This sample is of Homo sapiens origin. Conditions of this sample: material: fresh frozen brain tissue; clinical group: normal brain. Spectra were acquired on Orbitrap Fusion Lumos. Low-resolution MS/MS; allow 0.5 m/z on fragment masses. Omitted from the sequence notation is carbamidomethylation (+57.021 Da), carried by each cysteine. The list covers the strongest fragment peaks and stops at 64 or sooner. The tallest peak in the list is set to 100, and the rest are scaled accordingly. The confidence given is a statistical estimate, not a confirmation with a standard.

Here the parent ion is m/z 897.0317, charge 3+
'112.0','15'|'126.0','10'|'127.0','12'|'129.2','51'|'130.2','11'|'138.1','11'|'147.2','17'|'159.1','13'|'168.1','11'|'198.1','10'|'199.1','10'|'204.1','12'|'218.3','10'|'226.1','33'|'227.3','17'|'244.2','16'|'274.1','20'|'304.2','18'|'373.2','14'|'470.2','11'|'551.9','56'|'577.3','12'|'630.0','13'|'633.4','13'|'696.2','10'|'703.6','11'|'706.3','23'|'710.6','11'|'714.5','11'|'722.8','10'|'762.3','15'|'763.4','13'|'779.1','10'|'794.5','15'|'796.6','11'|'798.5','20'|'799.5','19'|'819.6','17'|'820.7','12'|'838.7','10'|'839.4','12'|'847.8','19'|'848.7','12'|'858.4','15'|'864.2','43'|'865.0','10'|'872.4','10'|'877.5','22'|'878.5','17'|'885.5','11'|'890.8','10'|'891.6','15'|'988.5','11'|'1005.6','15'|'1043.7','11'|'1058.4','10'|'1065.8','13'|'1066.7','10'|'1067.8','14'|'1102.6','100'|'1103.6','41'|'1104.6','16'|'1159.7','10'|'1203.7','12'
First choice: no peptide assigned